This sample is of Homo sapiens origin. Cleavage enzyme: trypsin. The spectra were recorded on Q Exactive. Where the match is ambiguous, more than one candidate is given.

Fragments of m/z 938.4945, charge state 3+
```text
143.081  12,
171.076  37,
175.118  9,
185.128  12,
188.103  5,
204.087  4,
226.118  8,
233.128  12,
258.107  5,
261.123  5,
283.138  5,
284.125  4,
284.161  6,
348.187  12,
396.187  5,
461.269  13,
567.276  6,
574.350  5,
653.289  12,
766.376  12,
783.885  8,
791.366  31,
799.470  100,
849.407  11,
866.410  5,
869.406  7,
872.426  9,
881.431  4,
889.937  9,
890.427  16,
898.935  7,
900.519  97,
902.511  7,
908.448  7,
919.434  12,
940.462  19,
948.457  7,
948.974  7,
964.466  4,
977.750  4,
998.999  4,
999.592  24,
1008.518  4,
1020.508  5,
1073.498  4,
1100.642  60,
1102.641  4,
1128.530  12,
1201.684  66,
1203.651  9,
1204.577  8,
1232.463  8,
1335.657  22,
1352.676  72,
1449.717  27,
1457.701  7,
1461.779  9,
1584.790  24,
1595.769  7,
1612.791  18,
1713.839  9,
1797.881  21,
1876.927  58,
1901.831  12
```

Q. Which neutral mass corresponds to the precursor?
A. A neutral mass of 2812.462 Da follows from (m/z − 1.00728) × 3.

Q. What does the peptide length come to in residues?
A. 26 residues.

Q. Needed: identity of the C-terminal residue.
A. Lysine (K)

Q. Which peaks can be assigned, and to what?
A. 348.187 y3 +NSK, 461.269 y4 +I, 574.350 y5 +I, 799.470 y7 +PQ, 900.519 y8 +T, 999.592 y9 +V, 1100.642 y10 +T, 1201.684 y11 +T, 1461.779 y13 +PY, 185.128 b2 +IA, 653.289 b6, 766.376 b7 +I, 1352.676 b13, 1449.717 b14 +P, 1612.791 b15 +Y, 1713.839 b16 +T, 1335.657 b13-NH3, 1595.769 b15-NH3, 1797.881 b17-NH3, 898.935 b17-H2O 2+, 948.974 b18-NH3 2+, 998.999 b19-H2O 2+, 1584.790 a15, 226.118 internal PQ, 233.128 internal PY-CO, 261.123 internal PY

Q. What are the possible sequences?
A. IAESN(+0.98)HIKLSGSNPYTTVTPQIINSK
Est. probability: 0.95

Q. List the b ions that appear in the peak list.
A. b2, b6, b7, b13, b14, b15 and b16.

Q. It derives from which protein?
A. Alpha-actinin-4 (ACTN4, O43707), residues 597 to 622.

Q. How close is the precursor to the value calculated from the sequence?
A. The error is +0.3 ppm, given a calculated m/z of 938.4942.

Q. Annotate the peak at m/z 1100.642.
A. The peak at m/z 1100.642 is the ion y10, which here means the last 10 residues (TVTPQIINSK), charge 1+.